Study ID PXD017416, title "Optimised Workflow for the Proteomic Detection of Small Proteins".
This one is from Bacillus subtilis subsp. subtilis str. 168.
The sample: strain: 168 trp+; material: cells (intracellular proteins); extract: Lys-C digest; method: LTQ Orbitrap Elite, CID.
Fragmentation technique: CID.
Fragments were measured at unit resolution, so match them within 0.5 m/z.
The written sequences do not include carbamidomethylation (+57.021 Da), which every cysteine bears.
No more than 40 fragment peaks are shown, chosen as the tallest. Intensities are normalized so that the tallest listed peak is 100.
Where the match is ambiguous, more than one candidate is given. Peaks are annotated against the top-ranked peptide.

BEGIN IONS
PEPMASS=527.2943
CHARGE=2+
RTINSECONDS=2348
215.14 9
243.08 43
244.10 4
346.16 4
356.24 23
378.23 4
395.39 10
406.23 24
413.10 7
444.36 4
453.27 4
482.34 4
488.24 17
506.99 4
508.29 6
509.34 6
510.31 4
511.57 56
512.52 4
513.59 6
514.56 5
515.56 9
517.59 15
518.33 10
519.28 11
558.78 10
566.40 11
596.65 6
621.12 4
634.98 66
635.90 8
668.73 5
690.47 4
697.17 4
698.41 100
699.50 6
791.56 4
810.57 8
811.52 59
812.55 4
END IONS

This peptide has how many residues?
Length: 9 residues.

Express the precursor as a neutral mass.
With 1.00728 as the proton mass, (m/z − 1.00728) × 2 = 1052.574 Da.

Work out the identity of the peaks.
| m/z | ion |
|---|---|
| 488.24 | y4 |
| 698.41 | y6 |
| 811.52 | y7 |
| 406.23 | y7^2+ |
| 243.08 | b2 |
| 356.24 | b3 |
| 453.27 | b4 |
| 566.40 | b5 |
| 215.14 | a2 |
| 518.33 | precursor-H2O^2+ |
| 519.28 | precursor-NH3^2+ |
| 699.50 | y6 isotope |
| 812.55 | y7 isotope |

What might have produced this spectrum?
- LELPIPEDK (0.99)

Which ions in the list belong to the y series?
y4, y6 and y7.